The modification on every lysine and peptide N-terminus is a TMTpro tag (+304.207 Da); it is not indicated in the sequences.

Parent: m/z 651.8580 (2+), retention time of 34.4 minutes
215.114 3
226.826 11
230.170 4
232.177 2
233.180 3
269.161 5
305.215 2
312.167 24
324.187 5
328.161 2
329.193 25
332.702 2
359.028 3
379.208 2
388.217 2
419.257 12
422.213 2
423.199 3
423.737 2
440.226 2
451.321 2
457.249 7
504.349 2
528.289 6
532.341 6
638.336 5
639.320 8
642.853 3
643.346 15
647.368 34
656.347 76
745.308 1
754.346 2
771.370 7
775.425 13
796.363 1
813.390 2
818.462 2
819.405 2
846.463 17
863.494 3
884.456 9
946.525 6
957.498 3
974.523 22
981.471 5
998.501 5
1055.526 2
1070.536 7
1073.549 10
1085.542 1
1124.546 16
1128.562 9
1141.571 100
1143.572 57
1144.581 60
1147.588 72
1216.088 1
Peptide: NLDQAQPGR (0.99)
Calculated monoisotopic mass: 1301.7013 Da | Share of listed intensity explained: 43%
Fragment matches: 215.114 y2-17, 305.215 whole tag, 312.167 y3-17, 328.161 internal QAQ, 329.193 y3, 419.257 b1, 440.226 y4-17, 457.249 y4, 504.349 a2, 528.289 y5, 532.341 b2, 639.320 y6-17, 642.853 p-18^2+, 643.346 p-17^2+, 647.368 b3, 656.347 y6, 754.346 y7-17, 771.370 y7, 775.425 b4, 846.463 b5, 884.456 y8, 946.525 a6, 957.498 b6-17, 974.523 b6

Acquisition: Proteins were proteolysed with trypsin. The instrument in this experiment was Orbitrap Fusion Lumos.